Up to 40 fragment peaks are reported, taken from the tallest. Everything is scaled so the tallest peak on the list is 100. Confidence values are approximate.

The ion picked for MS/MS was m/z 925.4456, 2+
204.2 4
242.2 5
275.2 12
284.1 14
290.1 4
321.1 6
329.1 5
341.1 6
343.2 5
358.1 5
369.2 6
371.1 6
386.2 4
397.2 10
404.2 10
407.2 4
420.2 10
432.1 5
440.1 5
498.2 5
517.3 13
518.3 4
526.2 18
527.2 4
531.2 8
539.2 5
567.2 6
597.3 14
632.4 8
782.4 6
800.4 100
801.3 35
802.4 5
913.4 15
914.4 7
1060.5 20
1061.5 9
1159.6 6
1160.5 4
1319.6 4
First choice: AGLEC[+57.0215]C[+57.0215]VFIPADLEAGK
Certainty: 0.99
Mods: carbamidomethylation on C5 and carbamidomethylation on C6 | Theoretical neutral mass: 1848.8750 Da | Precursor error: +0.9 ppm | Explained intensity: 68% | Cleavages seen: 12 of 16 | Taxon: Trichodesmium erythraeum | Observed mass: 1848.877 Da | Residues the ladder does not order: A1-L3, P10-A11, G16-K17
Matched peaks:
y2 204.2
b3 242.2
y3 275.2
a4 343.2
b4 371.1
y4-H2O 386.2
y4 404.2
y5 517.3
y5 isotope 518.3
b5 531.2
y6 632.4
y8-H2O 782.4
y8 800.4
y8 isotope 801.3
y9 913.4
y9 isotope 914.4
y10 1060.5
y10 isotope 1061.5
y11 1159.6
y11 isotope 1160.5
y12 1319.6

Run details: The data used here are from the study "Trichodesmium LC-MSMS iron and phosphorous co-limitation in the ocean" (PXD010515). Species of origin: Trichodesmium erythraeum IMS101. Proteins extracted, embedded in polyacrylamide tube gel, reduced, alkylated, trypsin digested, peptides extracted; label-free LC-MS/MS on Orbitrap Fusion. Conditions of this sample: strain: IMS101. The digestion used trypsin. The measurements were made on Orbitrap Fusion. The fragment scans are low resolution (about ±0.5 m/z).